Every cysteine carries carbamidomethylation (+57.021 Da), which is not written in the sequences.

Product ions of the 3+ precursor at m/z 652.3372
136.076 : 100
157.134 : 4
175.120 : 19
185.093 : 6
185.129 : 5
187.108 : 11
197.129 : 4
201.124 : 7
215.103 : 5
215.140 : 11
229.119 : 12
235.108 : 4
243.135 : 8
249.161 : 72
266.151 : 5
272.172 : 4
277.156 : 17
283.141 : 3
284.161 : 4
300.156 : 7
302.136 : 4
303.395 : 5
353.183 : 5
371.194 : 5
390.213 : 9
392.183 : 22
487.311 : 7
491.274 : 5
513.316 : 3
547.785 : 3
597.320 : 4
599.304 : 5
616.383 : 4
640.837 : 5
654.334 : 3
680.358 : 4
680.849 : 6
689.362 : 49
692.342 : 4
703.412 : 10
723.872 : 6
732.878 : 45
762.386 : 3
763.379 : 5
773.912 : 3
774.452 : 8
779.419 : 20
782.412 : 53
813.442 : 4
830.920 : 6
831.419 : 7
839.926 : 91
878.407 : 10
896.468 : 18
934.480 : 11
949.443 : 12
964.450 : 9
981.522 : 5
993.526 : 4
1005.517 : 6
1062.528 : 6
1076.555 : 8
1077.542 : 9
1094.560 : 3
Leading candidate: YLDVSPSVISDYEVGRR (confident, 99%)
Elemental formula: C86H135N23O29; Matched intensity: 78%; Bonds covered: 11 of 16; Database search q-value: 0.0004; Observed mass: 1953.990 Da; Residues whose order the peaks leave open: I9-D11, Y12-E13, V14-R16
What each peak is:
  136.076 imm Y
  175.120 y1
  185.093 SP internal
  187.108 VS internal
  201.124 IS internal
  215.103 DV internal
  249.161 a2
  266.151 VSP-H2O internal
  277.156 b2
  284.161 VSP internal
  302.136 DVS internal
  390.213 y6 2+
  392.183 b3
  487.311 y4
  547.785 y9 2+
  597.320 y10 2+
  599.304 PSVISD internal
  640.837 y11 2+
  680.358 y12-H2O 2+
  680.849 y12-NH3 2+
  689.362 y12 2+
  723.872 y13-H2O 2+
  732.878 y13 2+
  762.386 y6-NH3
  779.419 y6
  782.412 y14 2+
  830.920 y15-H2O 2+
  831.419 y15-NH3 2+
  839.926 y15 2+
  896.468 y16 2+
  964.450 y8-NH3
  1076.555 y9-H2O
  1077.542 y9-NH3
  1094.560 y9
Further peaks fit a co-eluting peptide: VEAACASGSLALR [z=2] - b2 229.119, b3 300.156, b4 371.194, y6 616.383, y7 703.412, y8 774.452, y9 934.480, y10 1005.517

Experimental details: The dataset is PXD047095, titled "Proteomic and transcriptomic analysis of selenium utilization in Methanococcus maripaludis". This sample is of Methanococcus maripaludis origin. Recorded for this sample: strain: JJ (DSM 2067); genome: CP026606; material: cells; medium: McSe medium. Proteins were digested with trypsin. Acquired on Q Exactive with HCD.